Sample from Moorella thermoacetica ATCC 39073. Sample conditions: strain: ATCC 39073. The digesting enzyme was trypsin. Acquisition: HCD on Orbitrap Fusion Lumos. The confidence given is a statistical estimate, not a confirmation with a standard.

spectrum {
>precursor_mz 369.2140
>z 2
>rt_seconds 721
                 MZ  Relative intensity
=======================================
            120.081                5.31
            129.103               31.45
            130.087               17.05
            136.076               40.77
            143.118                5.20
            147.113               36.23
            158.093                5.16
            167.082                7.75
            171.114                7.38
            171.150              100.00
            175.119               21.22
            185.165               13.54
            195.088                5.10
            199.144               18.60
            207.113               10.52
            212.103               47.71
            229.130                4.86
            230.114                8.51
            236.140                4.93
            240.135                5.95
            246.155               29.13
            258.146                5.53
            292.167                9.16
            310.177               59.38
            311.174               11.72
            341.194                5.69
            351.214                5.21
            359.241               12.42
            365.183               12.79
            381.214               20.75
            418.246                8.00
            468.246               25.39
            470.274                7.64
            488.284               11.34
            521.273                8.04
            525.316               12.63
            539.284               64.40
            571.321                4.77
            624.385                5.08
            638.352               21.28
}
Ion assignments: 147.113 = y1 | 310.177 = y2 | 381.214 = y3 | 468.246 = y4 | 539.284 = y5 | 638.352 = y6 | 199.144 = b2 | 129.103 = y1-H2O | 130.087 = y1-NH3 | 292.167 = y2-H2O | 521.273 = y5-H2O | 171.150 = a2 | 143.118 = int(VA-CO) | 171.114 = int(VA) | 212.103 = int(ASA-H2O) | 230.114 = int(ASA) | 240.135 = int(VAS-H2O) | 258.146 = int(VAS) | 136.076 = immonium Y
Peptide call: VVASAYK
P(correct): 99%
Next best: none in contention
Mods: none | Chemical formula: C34H56N8O10 | Share of listed intensity explained: 72% | Bonds covered: 6 of 6 | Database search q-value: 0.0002 | Protein match: Xylulose kinase (xylB, Q2RGW8) | Residues: 25-31 | Species: Moorella thermoacetica